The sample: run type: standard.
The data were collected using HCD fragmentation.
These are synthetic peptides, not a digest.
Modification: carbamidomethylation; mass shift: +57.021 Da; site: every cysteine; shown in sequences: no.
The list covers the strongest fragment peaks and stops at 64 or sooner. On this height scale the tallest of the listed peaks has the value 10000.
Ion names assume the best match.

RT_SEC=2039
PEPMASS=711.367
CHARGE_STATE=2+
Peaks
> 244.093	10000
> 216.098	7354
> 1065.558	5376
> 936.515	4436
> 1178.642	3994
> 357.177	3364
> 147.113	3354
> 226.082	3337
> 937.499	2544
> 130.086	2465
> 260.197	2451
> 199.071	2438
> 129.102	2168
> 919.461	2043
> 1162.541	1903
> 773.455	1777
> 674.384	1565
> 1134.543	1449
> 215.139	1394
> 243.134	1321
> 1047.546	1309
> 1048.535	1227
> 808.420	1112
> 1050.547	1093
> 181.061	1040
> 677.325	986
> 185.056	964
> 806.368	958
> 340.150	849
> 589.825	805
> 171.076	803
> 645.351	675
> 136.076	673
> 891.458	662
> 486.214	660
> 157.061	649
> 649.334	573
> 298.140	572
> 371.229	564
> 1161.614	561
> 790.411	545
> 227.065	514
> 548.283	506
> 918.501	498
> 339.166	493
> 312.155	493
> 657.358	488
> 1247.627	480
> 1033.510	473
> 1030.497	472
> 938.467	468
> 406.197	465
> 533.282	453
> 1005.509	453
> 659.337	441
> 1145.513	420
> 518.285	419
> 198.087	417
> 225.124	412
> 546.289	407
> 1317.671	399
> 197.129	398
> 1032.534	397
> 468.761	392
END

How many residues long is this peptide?
It has 11 residues.

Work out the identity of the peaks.
147.113: y1+ +K
260.197: y2+ +L
518.285: y4+ +EE
674.384: y5+ +R
773.455: y6+ +V
936.515: y7+ +Y
468.761: y7++
1065.558: y8+ +E
533.282: y8++
1178.642: y9+ +L
589.825: y9++
244.093: b2+ +NE
357.177: b3+ +L
1162.541: b9+
129.102: y1-H2O+
130.086: y1-NH3+
371.229: y3-H2O+
657.358: y5-NH3+
918.501: y7-H2O+
1047.546: y8-H2O+
1048.535: y8-NH3+
1161.614: y9-NH3+
226.082: b2-H2O+
227.065: b2-NH3+
339.166: b3-H2O+
340.150: b3-NH3+
1145.513: b9-NH3+
216.098: a2+
1134.543: a9+
215.139: internal-EL-CO
225.124: internal-EL-H2O
243.134: internal-EL
406.197: internal-LEY
548.283: internal-EYVR
136.076: imm Y

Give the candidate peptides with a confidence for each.
- NELEYVREELK	0.99

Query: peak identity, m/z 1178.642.
The annotation at m/z 1178.642 is y9+, which stands for the last 9 residues (LEYVREELK), charge 1+.